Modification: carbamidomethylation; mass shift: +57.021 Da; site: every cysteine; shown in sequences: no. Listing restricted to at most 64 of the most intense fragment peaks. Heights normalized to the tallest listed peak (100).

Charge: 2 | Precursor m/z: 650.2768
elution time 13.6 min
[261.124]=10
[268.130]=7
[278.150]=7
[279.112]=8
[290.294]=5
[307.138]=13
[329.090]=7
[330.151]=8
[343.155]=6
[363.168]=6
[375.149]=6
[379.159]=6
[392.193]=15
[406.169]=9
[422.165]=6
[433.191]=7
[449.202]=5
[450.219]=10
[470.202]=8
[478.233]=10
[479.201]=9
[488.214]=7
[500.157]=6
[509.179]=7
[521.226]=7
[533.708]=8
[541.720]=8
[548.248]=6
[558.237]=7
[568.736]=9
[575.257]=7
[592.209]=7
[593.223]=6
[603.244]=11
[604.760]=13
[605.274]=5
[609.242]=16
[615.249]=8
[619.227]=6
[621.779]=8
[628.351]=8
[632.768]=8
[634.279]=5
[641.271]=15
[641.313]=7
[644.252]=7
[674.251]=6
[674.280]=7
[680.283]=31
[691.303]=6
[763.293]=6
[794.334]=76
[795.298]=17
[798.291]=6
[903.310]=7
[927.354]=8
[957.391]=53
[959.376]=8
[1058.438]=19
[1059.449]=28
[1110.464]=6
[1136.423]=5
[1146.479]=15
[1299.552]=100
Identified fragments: [(278.150, "y2"), (392.193, "y3"), (609.242, "y5"), (680.283, "y6"), (794.334, "y7"), (957.391, "y8"), (479.201, "y8^2"), (1058.438, "y9"), (343.155, "b4"), (691.303, "b7"), (261.124, "y2-NH3"), (488.214, "b5-H2O"), (603.244, "b6-NH3"), (674.280, "b7-NH3"), (1136.423, "b11-NH3"), (641.271, "p-H2O^2"), (379.159, "internal-TYN"), (449.202, "internal-PSTY"), (509.179, "internal-YNAC"), (634.279, "internal-PSTYNA")]
Potential peptides:
1. GPSTYNACGNMK, high, 99%
Modifications: only the fixed ones
Chemical formula: C52H82N16O19S2
Monoisotopic mass: 1298.5384 Da
Error: +0.5 ppm
From protein: Hydrogenase (BKM63_22910, A0A1J7C1V8)
Precursor neutral mass: 1298.539 Da
Residues whose order the peaks leave open: G1-S3, C8-G9, M11-K12

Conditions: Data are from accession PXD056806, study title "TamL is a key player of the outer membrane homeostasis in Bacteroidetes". The origin of the sample is Flavobacterium johnsoniae. Recorded for this sample: medium: CYE medium. The peptides come from proteins digested with trypsin. The instrument used was timsTOF Pro.